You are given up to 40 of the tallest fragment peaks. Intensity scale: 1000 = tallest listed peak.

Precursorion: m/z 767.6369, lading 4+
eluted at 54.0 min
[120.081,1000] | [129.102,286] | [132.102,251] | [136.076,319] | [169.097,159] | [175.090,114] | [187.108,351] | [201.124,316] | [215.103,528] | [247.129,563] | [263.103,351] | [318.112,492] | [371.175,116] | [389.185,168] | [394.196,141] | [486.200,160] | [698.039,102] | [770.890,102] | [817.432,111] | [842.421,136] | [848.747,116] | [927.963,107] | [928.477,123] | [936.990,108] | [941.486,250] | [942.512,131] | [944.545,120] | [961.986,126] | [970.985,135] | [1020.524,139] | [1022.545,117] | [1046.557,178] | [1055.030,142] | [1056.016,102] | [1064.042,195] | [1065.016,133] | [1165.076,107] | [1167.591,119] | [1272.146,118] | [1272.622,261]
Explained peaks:
120.08	imm F
132.10	y_1
187.11	a_2
201.12	internal-SL
215.10	b_2
247.13	y_2
263.10	internal-FD
318.11	b_3
389.19	internal-CVSV
394.20	y_3
486.20	b_5-H2O
927.96	y_17-H2O 2+
941.49	b_18-H2O 2+
1272.62	b_25-NH3 2+
First choice: VDCVSVGDLLGHAVQRIHDGESVSSLFDI
Probability: 60%
Measured neutral mass: 3066.518 Da

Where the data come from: Origin (species): Akkermansia muciniphila ATCC BAA-835. Recorded for this sample: strain: MucT (ATCC BAA-835); material: cells; medium: basal medium; treatment: vehicle control; time: 21 h. The sample was digested using trypsin. Mass spectrometer: Orbitrap Exploris 480. Fragmentation method: HCD.